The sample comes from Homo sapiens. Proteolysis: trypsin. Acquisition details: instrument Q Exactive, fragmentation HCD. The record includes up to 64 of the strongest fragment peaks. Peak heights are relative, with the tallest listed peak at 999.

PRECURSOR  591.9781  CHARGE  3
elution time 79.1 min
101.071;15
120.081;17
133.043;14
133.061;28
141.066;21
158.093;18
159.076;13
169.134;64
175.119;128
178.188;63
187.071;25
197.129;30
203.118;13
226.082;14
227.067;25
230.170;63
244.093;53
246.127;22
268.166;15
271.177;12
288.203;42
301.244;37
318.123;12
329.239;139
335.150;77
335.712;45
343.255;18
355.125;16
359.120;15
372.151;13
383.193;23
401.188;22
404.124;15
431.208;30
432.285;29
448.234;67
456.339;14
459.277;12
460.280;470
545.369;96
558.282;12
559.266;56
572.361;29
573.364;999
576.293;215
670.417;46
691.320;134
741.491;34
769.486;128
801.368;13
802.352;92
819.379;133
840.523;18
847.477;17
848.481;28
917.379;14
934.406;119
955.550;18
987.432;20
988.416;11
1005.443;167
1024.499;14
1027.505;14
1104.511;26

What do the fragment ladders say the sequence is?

The uncharged mass of the precursor at m/z 591.9781 (3+) is 1772.912 Da.

y series, reading in from the C-terminus, initial value water plus a proton (19.018):
y1 175.119: +156.101 = R
y2 288.203: +113.084 = L/I
y3 448.234: +160.031 = C(+57.02)
y4 576.293: +128.059 = Q
y5 691.320: +115.027 = D
y6 819.379: +128.059 = Q
y7 934.406: +115.027 = D
y8 1005.443: +71.037 = A
y9 1104.511: +99.068 = V
Step from the last y ion to MH+: 669.41 = a gap, not read here

We read the b series from the N-terminus, starting from a proton (1.007):
b1 329.239: +328.232 = V with the terminal +229.16
b2 460.280: +131.041 = M
b3 573.364: +113.084 = L/I
b4 670.417: +97.053 = P
b5 769.486: +99.069 = V
b6 840.523: +71.037 = A
b7 955.550: +115.027 = D

Peptide: [TMT6plex]-VMLPVADQDQC[Carbamidomethyl]IR | calculated mass: 1772.912 Da. These steps cannot tell L from I.

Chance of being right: 99%
Peak labels:
| m/z | ion |
|---|---|
| 175.119 | y_1 |
| 288.203 | y_2 |
| 448.234 | y_3 |
| 576.293 | y_4 |
| 691.320 | y_5 |
| 819.379 | y_6 |
| 934.406 | y_7 |
| 1005.443 | y_8 |
| 1104.511 | y_9 |
| 329.239 | b_1 |
| 460.280 | b_2 |
| 573.364 | b_3 |
| 670.417 | b_4 |
| 769.486 | b_5 |
| 840.523 | b_6 |
| 955.550 | b_7 |
| 158.093 | y_1-NH3 |
| 271.177 | y_2-NH3 |
| 431.208 | y_3-NH3 |
| 558.282 | y_4-H2O |
| 559.266 | y_4-NH3 |
| 801.368 | y_6-H2O |
| 802.352 | y_6-NH3 |
| 401.188 | y_6-H2O^2 |
| 917.379 | y_7-NH3 |
| 987.432 | y_8-H2O |
| 988.416 | y_8-NH3 |
| 301.244 | a_1 |
| 432.285 | a_2 |
| 545.369 | a_3 |
| 741.491 | a_5 |
| 159.076 | int AD-CO |
| 169.134 | int PV-CO |
| 187.071 | int AD |
| 197.129 | int PV |
| 244.093 | int DQ |
| 268.166 | int PVA |
| 359.120 | int DQD |
| 372.151 | int QDQ |
| 383.193 | int PVAD |
| 404.124 | int DQC[Carbamidomethyl] |
| 101.071 | imm. Q |
| 133.043 | imm. C(cam) |
| 230.170 | whole tag |